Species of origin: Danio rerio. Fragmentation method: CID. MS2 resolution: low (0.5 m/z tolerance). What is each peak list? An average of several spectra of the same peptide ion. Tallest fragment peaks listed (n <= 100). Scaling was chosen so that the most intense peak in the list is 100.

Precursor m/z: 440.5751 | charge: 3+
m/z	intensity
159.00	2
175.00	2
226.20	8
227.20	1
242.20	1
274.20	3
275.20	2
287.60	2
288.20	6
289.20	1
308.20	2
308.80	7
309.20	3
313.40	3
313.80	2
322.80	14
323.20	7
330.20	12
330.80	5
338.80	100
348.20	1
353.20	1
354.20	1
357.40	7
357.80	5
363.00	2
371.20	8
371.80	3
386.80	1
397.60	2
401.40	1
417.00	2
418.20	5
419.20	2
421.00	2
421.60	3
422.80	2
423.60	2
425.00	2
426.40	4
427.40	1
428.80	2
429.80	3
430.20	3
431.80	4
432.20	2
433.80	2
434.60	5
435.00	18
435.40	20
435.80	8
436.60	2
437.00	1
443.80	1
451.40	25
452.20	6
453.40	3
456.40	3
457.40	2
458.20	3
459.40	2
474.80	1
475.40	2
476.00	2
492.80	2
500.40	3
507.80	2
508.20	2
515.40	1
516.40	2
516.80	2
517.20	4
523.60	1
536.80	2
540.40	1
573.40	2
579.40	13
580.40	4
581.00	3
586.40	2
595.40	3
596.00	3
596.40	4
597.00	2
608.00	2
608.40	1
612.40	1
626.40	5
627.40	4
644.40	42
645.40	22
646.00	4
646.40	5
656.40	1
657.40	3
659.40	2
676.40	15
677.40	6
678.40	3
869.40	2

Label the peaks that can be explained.
y5²⁺ 338.80 | b5 644.40 | y3 451.40 | b5+i 645.40 | b7²⁺ 435.40 | y5 676.40 | b5²⁺ 322.80 | y4 579.40 | y3²⁺ 226.20 | y3+i 452.20 | y2 288.20 | y5+i 677.40 | b5-H2O 626.40 | y4+i 580.40 | y6²⁺ 431.80 | y9²⁺ 596.40 | b4 458.20 | b8²⁺ 516.80 | y7²⁺ 475.40

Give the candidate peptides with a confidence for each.
KLESWPQYLR
Posterior probability: 99%
Lower-ranked matches: none in contention

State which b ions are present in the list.
b4, b5, b7 and b8.

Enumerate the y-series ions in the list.
y2, y3, y4, y5, y6, y7 and y9.

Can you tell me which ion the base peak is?
m/z 338.80 represents y5²⁺, namely the last 5 residues (PQYLR), charge 2+.